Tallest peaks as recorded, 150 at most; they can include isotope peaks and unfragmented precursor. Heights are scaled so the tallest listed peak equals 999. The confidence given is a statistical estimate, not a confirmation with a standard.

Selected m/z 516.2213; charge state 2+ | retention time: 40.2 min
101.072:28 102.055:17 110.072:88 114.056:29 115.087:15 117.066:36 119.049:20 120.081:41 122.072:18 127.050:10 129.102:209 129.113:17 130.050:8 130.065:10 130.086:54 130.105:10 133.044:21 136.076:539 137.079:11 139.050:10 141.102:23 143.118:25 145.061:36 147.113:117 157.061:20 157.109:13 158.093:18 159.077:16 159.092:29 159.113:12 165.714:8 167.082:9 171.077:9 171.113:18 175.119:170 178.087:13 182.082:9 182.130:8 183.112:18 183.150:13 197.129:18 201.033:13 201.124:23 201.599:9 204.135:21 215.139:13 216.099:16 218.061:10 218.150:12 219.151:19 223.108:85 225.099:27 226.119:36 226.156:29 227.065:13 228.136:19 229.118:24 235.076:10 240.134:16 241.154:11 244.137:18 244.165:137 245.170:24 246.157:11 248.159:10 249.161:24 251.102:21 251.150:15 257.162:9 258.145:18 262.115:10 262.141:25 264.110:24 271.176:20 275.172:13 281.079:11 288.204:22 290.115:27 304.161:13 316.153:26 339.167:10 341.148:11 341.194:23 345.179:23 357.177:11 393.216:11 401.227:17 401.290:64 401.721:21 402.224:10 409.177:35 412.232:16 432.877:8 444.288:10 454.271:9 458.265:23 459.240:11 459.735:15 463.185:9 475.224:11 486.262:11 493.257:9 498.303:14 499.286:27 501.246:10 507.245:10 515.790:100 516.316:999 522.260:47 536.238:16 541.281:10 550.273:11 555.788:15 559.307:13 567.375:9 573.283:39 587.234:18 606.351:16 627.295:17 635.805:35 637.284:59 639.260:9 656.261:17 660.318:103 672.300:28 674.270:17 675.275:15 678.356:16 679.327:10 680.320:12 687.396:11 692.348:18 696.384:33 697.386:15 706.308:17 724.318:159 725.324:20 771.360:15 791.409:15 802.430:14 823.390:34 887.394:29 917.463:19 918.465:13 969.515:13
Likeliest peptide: GSYSDLM(ox)DK (0.99)
Monoisotopic mass: 1030.4277 Da
Mass error: +0.3 ppm
Explained intensity: 32%
Backbone bonds with an ion: 7 of 8
Stretches of unproven order: G1-S2
Assigned peaks: y1 at 147.11 | y2 at 262.14 | y3 at 409.18 | y4 at 522.26 | y5 at 637.28 | y6 at 724.32 | y7 at 887.39 | b2 at 145.06 | y1-H2O at 129.10 | y1-NH3 at 130.09 | y3-CH4SO at 345.18 | y4-CH4SO at 458.27 | y6-CH4SO at 660.32 | y6-H2O at 706.31 | y7-CH4SO at 823.39 | b2-H2O at 127.05 | b3-H2O at 290.12 | a2 at 117.07 | int SDL at 316.15 | int SDLM(ox) at 463.19 | imm(Y) at 136.08 | imm(Y) iso1 at 137.08 | y6 iso1 at 725.32

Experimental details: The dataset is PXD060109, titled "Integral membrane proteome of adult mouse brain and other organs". The sample was sourced from Mus musculus. The proteins were cleaved with trypsin.